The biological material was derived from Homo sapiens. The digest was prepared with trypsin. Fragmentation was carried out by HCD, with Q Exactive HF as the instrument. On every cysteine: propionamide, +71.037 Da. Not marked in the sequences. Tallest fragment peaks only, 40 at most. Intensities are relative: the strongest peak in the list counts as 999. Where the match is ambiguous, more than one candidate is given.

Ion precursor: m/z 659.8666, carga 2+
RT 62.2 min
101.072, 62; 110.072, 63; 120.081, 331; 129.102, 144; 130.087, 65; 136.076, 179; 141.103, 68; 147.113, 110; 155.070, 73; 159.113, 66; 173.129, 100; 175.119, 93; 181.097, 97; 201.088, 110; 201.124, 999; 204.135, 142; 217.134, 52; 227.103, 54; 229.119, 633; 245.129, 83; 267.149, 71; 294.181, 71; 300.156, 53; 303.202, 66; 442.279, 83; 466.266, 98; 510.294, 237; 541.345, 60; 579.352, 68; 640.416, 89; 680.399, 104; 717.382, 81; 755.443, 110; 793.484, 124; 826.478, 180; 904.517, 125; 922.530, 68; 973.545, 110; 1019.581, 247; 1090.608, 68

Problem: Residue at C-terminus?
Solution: That is lysine (K).

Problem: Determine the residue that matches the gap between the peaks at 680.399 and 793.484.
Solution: The gap amounts to 113.085; the matching residue is leucine or isoleucine (L/I) at residue mass 113.084.

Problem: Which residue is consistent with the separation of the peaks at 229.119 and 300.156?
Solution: That is a gap of 71.037, so it matches alanine (A) (residue mass 71.037).

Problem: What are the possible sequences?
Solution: DIAPT[+27.9949]LTLYVGK
Probability correct: 90%

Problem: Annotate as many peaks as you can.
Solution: y1 (147.11), y2 (204.14), y3 (303.20), y4 (466.27), y5 (579.35), y6 (680.40), y7 (793.48), y8 (922.53), y9 (1019.58), y9(2+) (510.29), y10 (1090.61), b2 (229.12), b3 (300.16), y1-H2O (129.10), y1-NH3 (130.09), y8-H2O (904.52), a2 (201.12), PT[+27.9949] internal (227.10), PT[+27.9949]LTLY internal (717.38), immonium Y (136.08)

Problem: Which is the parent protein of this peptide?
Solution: Haptoglobin (HP, P00738), residues 216 to 227; number of other genes with the same peptide: 1.

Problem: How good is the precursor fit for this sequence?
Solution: The expected m/z is 659.8663, making the error +0.5 ppm.

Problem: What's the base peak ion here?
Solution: Peak m/z 201.124 -> a2: the first 2 residues (DI), charge 1+, minus CO.

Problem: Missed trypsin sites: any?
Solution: The peptide contains none.